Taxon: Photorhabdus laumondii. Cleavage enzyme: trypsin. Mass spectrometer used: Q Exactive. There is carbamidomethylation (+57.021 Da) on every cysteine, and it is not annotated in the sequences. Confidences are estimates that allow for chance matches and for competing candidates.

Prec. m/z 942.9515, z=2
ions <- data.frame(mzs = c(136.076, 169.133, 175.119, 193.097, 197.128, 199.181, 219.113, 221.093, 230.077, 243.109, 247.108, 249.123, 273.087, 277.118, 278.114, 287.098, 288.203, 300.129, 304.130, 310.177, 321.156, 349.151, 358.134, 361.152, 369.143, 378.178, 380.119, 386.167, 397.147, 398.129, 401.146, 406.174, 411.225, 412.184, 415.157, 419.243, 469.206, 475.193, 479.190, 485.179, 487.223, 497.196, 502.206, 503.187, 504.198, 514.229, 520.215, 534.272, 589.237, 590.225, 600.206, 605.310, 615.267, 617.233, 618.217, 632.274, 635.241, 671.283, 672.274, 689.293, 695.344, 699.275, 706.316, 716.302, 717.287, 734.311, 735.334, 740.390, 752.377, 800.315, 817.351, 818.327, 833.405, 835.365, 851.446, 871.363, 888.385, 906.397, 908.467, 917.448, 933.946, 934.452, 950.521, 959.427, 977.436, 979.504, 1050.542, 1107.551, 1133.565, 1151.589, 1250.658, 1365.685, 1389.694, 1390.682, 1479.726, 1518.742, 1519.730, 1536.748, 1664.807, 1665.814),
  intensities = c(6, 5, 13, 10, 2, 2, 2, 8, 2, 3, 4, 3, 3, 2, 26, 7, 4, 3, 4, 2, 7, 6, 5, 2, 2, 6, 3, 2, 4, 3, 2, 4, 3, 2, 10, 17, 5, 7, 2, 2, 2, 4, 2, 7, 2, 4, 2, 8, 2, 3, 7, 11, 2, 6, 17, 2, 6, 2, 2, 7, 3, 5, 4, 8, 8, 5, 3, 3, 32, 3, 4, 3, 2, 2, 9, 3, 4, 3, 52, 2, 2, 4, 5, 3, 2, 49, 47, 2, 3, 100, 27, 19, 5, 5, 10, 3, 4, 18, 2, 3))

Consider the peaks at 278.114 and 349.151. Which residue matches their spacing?
Measured gap 71.037 versus residue mass 71.037: a match to alanine (A).

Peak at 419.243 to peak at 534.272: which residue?
gap=115.029; residue=aspartate (D); residue mass=115.027

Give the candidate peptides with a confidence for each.
GYGAGNDVTAAGVFADMLR
Chance of being right: 99%

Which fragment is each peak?
imm. Y: 136.076
y1: 175.119
a2: 193.097
int FA: 219.113
b2: 221.093
int ND: 230.077
int AGN: 243.109
b3: 278.114
int GND: 287.098
y2: 288.203
int GAGN: 300.129
a4: 321.156
b4: 349.151
int AGND: 358.134
a5: 378.178
int GNDV: 386.167
b5: 406.174
y3: 419.243
b6-H2O: 502.206
b6-NH3: 503.187
b6-NH3 13C: 504.198
b6: 520.215
y4: 534.272
y5: 605.310
b7-H2O: 617.233
b7-NH3: 618.217
b7: 635.241
a8: 706.316
b8-H2O: 716.302
b8-NH3: 717.287
b8: 734.311
y6: 752.377
b9-H2O: 817.351
b9-NH3: 818.327
b9: 835.365
y7: 851.446
b10-H2O: 888.385
b10: 906.397
y8: 908.467
precursor-H2O²⁺: 933.946
precursor-H2O²⁺ 13C: 934.452
b11-H2O: 959.427
b11: 977.436
y9: 979.504
y10: 1050.542
y11: 1151.589
y12: 1250.658
y13: 1365.685
y14: 1479.726
y15-H2O: 1518.742
y15-NH3: 1519.730
y15: 1536.748
y17: 1664.807
y17 13C: 1665.814

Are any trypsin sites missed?
The peptide contains none.